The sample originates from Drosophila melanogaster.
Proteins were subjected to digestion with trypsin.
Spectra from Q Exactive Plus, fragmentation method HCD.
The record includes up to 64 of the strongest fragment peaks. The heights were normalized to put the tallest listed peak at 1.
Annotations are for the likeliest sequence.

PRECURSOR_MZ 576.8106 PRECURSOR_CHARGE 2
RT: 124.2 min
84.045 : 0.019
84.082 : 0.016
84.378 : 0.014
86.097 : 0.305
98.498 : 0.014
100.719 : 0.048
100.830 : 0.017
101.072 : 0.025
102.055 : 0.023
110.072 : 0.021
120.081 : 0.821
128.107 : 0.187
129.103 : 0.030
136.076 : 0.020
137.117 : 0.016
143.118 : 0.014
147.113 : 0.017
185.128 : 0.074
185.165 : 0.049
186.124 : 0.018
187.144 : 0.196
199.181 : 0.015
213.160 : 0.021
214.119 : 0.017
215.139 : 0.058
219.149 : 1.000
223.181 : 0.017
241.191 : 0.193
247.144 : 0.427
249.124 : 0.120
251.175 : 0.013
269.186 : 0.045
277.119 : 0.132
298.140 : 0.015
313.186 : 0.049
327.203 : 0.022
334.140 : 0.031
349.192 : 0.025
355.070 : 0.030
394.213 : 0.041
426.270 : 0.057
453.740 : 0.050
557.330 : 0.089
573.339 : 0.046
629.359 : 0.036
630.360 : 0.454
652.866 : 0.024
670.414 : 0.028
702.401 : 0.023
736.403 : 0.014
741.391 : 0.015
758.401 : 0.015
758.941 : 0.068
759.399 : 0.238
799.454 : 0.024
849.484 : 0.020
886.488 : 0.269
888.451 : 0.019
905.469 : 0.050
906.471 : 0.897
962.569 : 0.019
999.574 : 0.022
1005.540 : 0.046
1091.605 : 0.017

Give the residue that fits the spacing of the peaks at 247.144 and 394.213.
Spacing 147.069 -> phenylalanine (F), residue mass 147.068.

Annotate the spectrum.
84.045 E-H2O immonium, 86.097 L/I immonium, 101.072 Q immonium, 102.055 E immonium, 120.081 F immonium, 185.128 y1, 219.149 a2, 247.144 b2, 249.124 int FE-CO, 277.119 int FE, 313.186 y2, 334.140 int FEG, 394.213 b3, 426.270 y3, 453.740 y7^2, 573.339 y4, 630.360 y5, 741.391 y6-H2O, 759.399 y6, 906.471 y7, 1005.540 y8

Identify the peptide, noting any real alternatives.
FVFEGFLQR[Label:13C(6)15N(4)]
Match probability: 99%

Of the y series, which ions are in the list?
y1, y2, y3, y4, y5, y6, y7 and y8.